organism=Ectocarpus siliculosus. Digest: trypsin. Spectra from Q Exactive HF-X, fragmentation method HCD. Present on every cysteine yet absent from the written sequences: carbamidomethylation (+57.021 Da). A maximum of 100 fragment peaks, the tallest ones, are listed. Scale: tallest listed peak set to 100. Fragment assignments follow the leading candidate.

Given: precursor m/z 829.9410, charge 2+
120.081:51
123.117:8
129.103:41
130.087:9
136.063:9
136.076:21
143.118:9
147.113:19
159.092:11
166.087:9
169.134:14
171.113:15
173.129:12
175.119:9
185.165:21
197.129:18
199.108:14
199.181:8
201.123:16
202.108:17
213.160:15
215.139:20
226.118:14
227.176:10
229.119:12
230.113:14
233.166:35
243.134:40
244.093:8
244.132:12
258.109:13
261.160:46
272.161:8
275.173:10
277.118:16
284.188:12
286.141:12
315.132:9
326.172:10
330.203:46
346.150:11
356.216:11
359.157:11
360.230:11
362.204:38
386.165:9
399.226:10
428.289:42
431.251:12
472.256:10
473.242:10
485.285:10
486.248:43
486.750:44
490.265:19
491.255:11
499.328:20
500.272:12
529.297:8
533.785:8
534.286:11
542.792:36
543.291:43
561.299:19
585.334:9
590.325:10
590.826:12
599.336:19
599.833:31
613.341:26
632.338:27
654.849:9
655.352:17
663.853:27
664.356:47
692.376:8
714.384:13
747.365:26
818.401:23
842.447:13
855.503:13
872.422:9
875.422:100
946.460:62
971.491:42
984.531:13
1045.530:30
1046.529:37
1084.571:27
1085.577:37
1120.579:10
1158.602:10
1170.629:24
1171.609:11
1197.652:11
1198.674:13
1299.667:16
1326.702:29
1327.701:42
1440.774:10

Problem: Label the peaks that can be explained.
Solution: 120.081 = immonium F | 129.103 = y1-H2O | 130.087 = y1-NH3 | 147.113 = y1 | 159.092 = immonium W | 233.166 = a2 | 261.160 = b2 | 360.230 = b3 | 428.289 = y4 | 499.328 = y5 | 855.503 = y8 | 984.531 = y9 | 1170.629 = y10 | 1299.667 = y11

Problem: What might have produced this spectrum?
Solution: FLVEWENEIAPAIK
Confidence: very strong, 99%
Looks chimeric with: ARQASVTQELLEIVAGADAAQSGAK, charge 3, m/z 828.77; its peaks: 275.173 = y3 | 362.204 = y4 | 490.265 = y5 | 561.299 = y6 | 613.341 = b6 | 632.338 = y7 | 747.365 = y8 | 818.401 = y9 | 842.447 = b8 | 875.422 = y10 | 946.460 = y11 | 971.491 = b9 | 1045.530 = y12 | 1326.702 = b12